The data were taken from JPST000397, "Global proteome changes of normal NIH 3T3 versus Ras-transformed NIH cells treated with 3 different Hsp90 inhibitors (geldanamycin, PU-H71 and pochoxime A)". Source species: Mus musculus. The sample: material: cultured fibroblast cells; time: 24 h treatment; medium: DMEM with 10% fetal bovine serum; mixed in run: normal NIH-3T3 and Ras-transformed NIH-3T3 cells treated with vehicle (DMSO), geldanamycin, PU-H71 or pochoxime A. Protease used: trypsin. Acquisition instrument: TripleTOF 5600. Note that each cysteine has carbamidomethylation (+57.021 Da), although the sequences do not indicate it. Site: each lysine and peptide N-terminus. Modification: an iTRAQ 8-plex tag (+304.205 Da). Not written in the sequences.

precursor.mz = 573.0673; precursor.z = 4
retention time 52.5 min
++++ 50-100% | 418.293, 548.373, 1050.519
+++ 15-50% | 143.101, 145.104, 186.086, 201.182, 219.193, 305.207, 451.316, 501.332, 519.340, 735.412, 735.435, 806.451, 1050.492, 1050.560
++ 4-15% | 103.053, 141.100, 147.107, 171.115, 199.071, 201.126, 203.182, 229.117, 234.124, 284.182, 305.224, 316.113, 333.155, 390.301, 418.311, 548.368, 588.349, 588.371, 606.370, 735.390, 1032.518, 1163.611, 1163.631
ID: ITSEAEDLVANFFPK (confidence 0.99)
Modifications: only the fixed ones
Bond coverage: 9 of 14
From protein: Proteasome activator complex subunit 3 (Psme3, P61290)
Protein positions: 22-36
Organism: Mus musculus
Fragment assignments: 186.086 -> internal-AN | 229.117 -> internal-DL | 316.113 -> internal-AED | 333.155 -> internal-ANF | 390.301 -> a(1) | 418.293 -> b(1) | 451.316 -> y(1) | 501.332 -> b(2)-H2O | 519.340 -> b(2) | 548.373 -> y(2) | 606.370 -> b(3) | 735.412 -> b(4) | 806.451 -> b(5) | 1032.518 -> b(7)-H2O | 1050.519 -> b(7) | 1163.611 -> b(8)